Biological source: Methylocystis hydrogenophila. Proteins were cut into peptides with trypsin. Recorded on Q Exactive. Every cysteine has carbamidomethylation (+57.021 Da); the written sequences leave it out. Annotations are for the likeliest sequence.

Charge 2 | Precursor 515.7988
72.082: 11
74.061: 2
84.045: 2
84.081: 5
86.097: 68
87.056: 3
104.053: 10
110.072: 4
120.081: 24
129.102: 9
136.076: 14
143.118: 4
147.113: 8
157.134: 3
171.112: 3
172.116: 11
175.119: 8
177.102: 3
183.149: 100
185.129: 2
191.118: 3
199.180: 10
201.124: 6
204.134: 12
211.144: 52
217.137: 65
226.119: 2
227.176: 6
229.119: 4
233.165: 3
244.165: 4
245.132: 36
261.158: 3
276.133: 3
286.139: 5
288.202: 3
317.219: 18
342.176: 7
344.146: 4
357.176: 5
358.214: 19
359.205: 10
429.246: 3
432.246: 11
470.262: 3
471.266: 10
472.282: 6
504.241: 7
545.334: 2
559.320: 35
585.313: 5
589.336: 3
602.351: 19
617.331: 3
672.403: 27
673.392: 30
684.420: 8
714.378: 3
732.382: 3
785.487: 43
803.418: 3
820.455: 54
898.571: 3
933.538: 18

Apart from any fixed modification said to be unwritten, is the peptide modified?
Nope.

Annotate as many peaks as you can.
{"y1": 147.113, "y2": 204.134, "y3": 317.219, "y4": 432.246, "y5": 545.334, "y6": 602.351, "y7": 673.392, "y8": 820.455, "y9": 933.538, "b2": 211.144, "b3": 358.214, "b4": 429.246, "b7": 714.378, "y1-H2O": 129.102, "y8-NH3": 803.418, "a2": 183.149, "int. GI-CO": 143.118, "int. GI": 171.112, "int. ID-CO": 201.124, "int. ID": 229.119, "int. LF-CO": 233.165, "int. LF": 261.158, "int. FAG": 276.133, "int. GID": 286.139, "int. AGID": 357.176, "Imm-K-NH3": 84.081, "Imm-L/I": 86.097, "Imm-F": 120.081}

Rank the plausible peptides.
PLFAGIDLGK [high, 99%]

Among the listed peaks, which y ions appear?
y1, y2, y3, y4, y5, y6, y7, y8 and y9.